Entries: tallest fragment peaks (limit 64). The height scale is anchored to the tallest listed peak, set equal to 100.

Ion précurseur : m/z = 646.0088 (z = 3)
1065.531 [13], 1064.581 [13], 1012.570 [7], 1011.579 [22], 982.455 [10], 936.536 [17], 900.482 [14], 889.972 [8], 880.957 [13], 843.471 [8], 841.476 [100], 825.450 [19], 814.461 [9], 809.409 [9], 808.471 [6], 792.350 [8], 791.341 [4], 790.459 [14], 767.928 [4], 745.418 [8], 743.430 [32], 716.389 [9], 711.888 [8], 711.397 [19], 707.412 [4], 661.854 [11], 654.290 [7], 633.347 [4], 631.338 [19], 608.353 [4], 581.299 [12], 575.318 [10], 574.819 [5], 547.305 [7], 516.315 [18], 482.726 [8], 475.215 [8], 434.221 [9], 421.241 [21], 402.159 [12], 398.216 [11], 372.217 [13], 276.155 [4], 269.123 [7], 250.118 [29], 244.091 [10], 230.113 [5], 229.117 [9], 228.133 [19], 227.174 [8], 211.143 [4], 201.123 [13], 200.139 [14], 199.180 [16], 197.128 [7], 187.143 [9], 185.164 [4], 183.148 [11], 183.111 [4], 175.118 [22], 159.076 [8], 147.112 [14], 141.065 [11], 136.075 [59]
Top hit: GTQDIVSSHGIPLDLLDR (confidence 0.99)
Modified residues: none
Elemental formula: C83H138N24O29
Explained intensity: 46%
Cleavages seen: 11 of 17
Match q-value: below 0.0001
Organism: Nasonia vitripennis
Neutral mass: 1935.005 Da
Stretches of unproven order: G1-T2, I5-V6, P12-L13, L15-D17
Explained peaks: b2-H2O 141.065; b2 159.076; y1 175.118; internal IP-CO 183.148; internal LL-CO 199.180; internal DI-CO 201.123; internal IP 211.143; internal LL 227.174; internal DI 229.117; internal TQ 230.113; internal QD 244.091; b3-H2O 269.123; b4 402.159; y7++ 421.241; b10-H2O++ 482.726; y4 516.315; y10++ 574.819; y5 631.338; y12++ 661.854; y14++ 767.928; y15++ 825.450; y7 841.476; y16-NH3++ 880.957; b10 982.455; y9 1011.579

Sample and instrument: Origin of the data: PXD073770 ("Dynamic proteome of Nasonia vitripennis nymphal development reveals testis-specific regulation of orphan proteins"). The sample was prepared from Nasonia vitripennis. The enzyme used for digestion was trypsin. Data acquired on Q Exactive HF.